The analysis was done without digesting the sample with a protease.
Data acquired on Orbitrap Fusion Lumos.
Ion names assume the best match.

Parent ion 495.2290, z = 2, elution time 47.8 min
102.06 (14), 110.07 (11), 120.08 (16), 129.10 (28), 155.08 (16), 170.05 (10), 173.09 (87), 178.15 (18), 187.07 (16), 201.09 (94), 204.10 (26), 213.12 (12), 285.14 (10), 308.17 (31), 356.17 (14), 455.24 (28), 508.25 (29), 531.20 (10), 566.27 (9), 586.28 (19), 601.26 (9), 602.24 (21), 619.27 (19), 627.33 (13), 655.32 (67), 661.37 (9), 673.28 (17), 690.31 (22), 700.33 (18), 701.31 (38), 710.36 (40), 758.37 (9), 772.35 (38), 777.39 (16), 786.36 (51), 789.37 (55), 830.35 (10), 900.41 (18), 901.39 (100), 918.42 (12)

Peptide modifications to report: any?
Negative.

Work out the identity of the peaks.
y2 = 204.10; y5 = 619.27; y6 = 690.31; y7 = 789.37; y8 = 918.42; b2 = 201.09; b5 = 508.25; b6 = 655.32; b7 = 786.36; b8 = 900.41; y2-17 = 187.07; y5-17 = 602.24; y6-17 = 673.28; y7-17 = 772.35; y8-17 = 901.39; a2 = 173.09; a6 = 627.33; a7 = 758.37; HF internal = 285.14; VAH internal = 308.17; AHF internal = 356.17; VAHF internal = 455.24; imm E = 102.06; imm H = 110.07; imm F = 120.08

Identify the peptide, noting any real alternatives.
AEVAHFMNA
Conf.: secure, 99%
Also possible: none

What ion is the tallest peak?
m/z 901.39 is identified as y8-17, representing the last 8 residues (EVAHFMNA), charge 1+ after loss of ammonia.